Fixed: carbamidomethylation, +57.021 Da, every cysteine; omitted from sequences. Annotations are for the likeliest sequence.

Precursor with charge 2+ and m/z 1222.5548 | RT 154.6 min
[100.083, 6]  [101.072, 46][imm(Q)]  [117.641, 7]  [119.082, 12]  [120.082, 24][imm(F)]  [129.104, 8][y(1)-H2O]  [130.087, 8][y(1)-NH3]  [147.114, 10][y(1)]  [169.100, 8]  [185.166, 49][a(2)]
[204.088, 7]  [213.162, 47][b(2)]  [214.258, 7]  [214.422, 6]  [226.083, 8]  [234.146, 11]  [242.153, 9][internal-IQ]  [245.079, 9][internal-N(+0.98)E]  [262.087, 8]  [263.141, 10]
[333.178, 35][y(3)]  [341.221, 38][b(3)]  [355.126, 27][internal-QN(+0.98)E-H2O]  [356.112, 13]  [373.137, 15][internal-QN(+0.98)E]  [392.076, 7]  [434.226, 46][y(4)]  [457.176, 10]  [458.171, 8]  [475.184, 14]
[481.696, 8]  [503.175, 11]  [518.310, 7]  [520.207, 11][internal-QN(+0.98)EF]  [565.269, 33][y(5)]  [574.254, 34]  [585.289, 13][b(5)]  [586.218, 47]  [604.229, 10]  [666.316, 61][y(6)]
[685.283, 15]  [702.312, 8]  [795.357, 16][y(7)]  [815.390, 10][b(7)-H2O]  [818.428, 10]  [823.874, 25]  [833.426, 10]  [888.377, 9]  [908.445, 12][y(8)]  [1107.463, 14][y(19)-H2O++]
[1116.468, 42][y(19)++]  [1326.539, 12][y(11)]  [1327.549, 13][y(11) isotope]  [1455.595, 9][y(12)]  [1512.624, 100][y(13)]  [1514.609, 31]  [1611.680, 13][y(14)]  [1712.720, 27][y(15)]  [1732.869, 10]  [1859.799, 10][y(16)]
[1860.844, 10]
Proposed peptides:
1) VIQN(+0.98)EFTVGEECELETMTGEK - very likely
PTMs: deamidation on N4 | Precursor mass error: +7.4 ppm | Protein match: Fatty acid-binding protein, liver (FABP1, P07148) | Position in protein: 58-78 | Species: Homo sapiens | Measured neutral mass: 2443.095 Da

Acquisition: Organism(s): Homo sapiens. Recorded for this sample: method: Q Exactive, LC-MS/MS. The proteins underwent trypsin digestion. Which fragmentation method? HCD.